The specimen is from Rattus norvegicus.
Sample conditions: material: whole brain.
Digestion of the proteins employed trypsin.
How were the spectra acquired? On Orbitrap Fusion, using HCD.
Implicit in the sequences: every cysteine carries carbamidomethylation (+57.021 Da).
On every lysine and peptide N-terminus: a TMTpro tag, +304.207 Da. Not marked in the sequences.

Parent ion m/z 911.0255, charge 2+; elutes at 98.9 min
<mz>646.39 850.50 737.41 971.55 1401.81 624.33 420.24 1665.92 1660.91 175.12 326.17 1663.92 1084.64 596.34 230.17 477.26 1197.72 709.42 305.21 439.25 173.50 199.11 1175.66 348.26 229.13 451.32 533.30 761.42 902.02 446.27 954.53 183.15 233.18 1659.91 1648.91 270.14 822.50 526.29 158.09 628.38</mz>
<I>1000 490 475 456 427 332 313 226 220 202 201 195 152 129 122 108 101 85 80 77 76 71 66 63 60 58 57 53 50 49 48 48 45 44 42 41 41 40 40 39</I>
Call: DGFLLPIDLSSLAR 99%
Formula: C77[13C]7H138N18[15N]2O24; Calculated monoisotopic mass: 1820.0368 Da; Error: -0.2 ppm; Bond coverage: 10 of 13; Protein's organism: Rattus norvegicus; Order not shown by the fragments: P6-I7, S11-A13
Identified fragments:
| m/z | ion |
|---|---|
| 175.12 | y1 |
| 446.27 | y4 |
| 533.30 | y5 |
| 646.39 | y6 |
| 761.42 | y7 |
| 971.55 | y9 |
| 1084.64 | y10 |
| 1197.72 | y11 |
| 1401.81 | y13 |
| 420.24 | b1 |
| 477.26 | b2 |
| 624.33 | b3 |
| 737.41 | b4 |
| 850.50 | b5 |
| 1175.66 | b8 |
| 158.09 | y1-17 |
| 229.13 | y2-17 |
| 628.38 | y6-18 |
| 954.53 | y9-17 |
| 596.34 | a3 |
| 709.42 | a4 |
| 822.50 | a5 |
| 902.02 | p-18^2 |
| 326.17 | int(PID) |
| 439.25 | int(LPID) |
| 526.29 | int(PIDLS) |
| 305.21 | tag ion |